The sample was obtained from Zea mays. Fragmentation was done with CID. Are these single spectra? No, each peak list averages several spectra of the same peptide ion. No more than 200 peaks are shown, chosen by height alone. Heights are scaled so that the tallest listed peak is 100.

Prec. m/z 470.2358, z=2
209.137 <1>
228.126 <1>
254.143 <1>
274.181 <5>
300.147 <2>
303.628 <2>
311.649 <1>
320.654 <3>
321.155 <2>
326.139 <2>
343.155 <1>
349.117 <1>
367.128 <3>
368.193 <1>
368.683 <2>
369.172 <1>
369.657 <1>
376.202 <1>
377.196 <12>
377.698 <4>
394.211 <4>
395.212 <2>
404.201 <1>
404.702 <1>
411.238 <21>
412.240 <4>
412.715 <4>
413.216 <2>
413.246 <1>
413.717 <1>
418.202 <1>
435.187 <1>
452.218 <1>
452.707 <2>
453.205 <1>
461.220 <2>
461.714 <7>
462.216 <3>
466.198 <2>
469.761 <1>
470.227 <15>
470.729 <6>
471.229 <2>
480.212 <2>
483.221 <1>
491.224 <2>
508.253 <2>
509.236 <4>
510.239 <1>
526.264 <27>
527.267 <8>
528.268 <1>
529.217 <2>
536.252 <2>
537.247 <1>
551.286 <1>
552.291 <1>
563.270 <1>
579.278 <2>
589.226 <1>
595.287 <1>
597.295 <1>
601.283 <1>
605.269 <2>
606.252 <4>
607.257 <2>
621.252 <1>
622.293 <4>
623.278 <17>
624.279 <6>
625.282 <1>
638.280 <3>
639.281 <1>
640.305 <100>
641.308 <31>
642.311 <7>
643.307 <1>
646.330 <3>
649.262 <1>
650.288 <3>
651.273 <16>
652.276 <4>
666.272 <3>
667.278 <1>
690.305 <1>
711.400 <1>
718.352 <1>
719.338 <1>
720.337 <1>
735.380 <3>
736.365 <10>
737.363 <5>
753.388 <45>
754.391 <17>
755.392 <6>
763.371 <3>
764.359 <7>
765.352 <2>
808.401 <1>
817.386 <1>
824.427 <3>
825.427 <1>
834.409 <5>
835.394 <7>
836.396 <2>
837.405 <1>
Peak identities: 640.305 -> y5, 753.388 -> y6, 641.308 -> y5 13C, 526.264 -> y4, 411.238 -> y3, 754.391 -> y6 13C, 623.278 -> y5-NH3, 470.227 -> precursor^2, 377.196 -> y6^2, 736.365 -> y6-NH3, 527.267 -> y4 13C, 642.311 -> y5 13C2, 461.714 -> precursor-NH3^2, 624.279 -> y5-NH3 13C, 470.729 -> precursor^2 13C, 755.392 -> y6 13C2, 737.363 -> y6-NH3 13C, 274.181 -> y2, 412.715 -> y7^2, 394.211 -> y3-NH3, 377.698 -> y6^2 13C, 412.240 -> y3 13C, 622.293 -> y5-H2O, 509.236 -> y4-NH3, 462.216 -> precursor-NH3^2 13C, 666.272 -> b6, 367.128 -> int. NDH, 824.427 -> y7, 320.654 -> y5^2, 638.280 -> a6, 735.380 -> y6-H2O, 413.216 -> y7^2 13C, 368.683 -> y6-NH3^2, 765.352 -> b7, 300.147 -> b3, 466.198 -> int. NDHV, 471.229 -> precursor^2 13C2, 321.155 -> y5^2 13C, 529.217 -> b5, 508.253 -> y4-H2O, 461.220 -> precursor-H2O^2, 480.212 -> int. LNDH, 395.212 -> y3-NH3 13C, 343.155 -> int. LND, 625.282 -> y5-NH3 13C2, 639.281 -> a6 13C, 667.278 -> b6 13C, 825.427 -> y7 13C, 528.268 -> y4 13C2, 413.246 -> y3 13C2, 643.307 -> y5 13C3, 413.717 -> y7^2 13C2, 228.126 -> int. LN, 404.201 -> y7-NH3^2, 510.239 -> y4-NH3 13C, 311.649 -> y5-H2O^2, 404.702 -> y7-NH3^2 13C, 368.193 -> y6-H2O^2
Call: DALNDHVR (99%)
Mods: none | Calculated mass: 938.4570 Da | Intensity explained: 83% | Order not fixed by the main ion series: none